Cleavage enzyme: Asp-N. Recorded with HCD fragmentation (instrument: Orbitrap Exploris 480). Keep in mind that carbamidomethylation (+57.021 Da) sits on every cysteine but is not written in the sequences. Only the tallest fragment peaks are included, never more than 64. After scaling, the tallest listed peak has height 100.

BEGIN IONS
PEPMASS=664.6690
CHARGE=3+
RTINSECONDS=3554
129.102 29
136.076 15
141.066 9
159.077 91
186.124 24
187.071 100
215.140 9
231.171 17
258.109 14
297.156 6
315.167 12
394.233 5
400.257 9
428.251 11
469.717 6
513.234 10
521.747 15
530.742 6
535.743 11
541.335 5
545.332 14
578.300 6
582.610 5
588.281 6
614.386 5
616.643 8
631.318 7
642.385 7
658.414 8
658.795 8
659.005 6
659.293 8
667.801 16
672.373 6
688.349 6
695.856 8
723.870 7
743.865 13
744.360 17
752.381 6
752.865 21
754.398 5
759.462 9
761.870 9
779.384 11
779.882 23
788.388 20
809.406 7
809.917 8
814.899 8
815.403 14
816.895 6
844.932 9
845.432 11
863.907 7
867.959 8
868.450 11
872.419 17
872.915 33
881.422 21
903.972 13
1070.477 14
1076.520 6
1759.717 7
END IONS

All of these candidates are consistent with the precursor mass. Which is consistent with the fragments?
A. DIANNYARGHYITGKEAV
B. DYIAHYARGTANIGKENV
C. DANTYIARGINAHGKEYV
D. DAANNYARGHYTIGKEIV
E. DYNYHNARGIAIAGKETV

Answer: D
Matches (b and y ions) = 0 for A, 2 for B, 1 for C, 13 for D and 0 for E.

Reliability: secure, 99%
Peak labels:
  136.076 Y immonium
  159.077 a2
  186.124 internal-GK
  187.071 b2
  215.140 internal-TI
  231.171 y2
  258.109 b3
  297.156 internal-GKE-H2O
  315.167 internal-GKE
  400.257 internal-TIGK
  428.251 internal-IGKE
  535.743 b10(2+)
  545.332 y5
  658.414 y6
  658.795 b12-H2O(2+)
  659.293 b12-H2O(2+)+i
  667.801 b12(2+)
  672.373 y12(2+)
  759.462 y7
  816.895 b15(2+)
  867.959 y15(2+)
  872.419 b16-H2O(2+)
  872.915 b16-NH3(2+)
  881.422 b16(2+)
  1070.477 b10